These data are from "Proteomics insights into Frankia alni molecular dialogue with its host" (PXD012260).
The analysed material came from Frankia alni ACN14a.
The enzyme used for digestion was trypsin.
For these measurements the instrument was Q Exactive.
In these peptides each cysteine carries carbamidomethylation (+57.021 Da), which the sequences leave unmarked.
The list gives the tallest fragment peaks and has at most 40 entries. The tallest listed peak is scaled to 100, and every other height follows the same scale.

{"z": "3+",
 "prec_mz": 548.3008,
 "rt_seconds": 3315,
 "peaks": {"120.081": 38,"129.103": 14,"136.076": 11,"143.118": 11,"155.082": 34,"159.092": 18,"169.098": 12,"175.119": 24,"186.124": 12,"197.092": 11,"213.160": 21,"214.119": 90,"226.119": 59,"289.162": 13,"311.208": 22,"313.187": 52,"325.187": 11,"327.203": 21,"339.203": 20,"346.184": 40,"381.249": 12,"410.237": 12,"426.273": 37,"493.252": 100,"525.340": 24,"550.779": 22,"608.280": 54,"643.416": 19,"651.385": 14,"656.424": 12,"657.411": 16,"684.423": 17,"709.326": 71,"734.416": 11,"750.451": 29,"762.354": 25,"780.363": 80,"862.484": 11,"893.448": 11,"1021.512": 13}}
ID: VNVLVPGAIATDFGGGR (0.99)
Theoretical neutral mass: 1641.8839 Da
Mass error: -2.0 ppm
Protein match: Dehydrogenase/oxidoreductase (FRAAL0541, Q0RT85)
Location: 163-179
Organism: Frankia alni
Observed mass: 1641.881 Da
Residues whose order the peaks leave open: V1-N2, G7-A8
Fragment ions: immonium F = 120.08 | int PG = 155.08 | y1 = 175.12 | a2 = 186.12 | b2-NH3 = 197.09 | int VL = 213.16 | b2 = 214.12 | int PGA = 226.12 | y3 = 289.16 | b3 = 313.19 | int VPGA = 325.19 | int NVL = 327.20 | int PGAI = 339.20 | y4 = 346.18 | int PGAIA = 410.24 | b4 = 426.27 | y5 = 493.25 | b5 = 525.34 | y12-H2O^2 = 550.78 | y6 = 608.28 | y7 = 709.33 | b8 = 750.45 | y8-H2O = 762.35 | y8 = 780.36 | y9 = 893.45 | y11 = 1021.51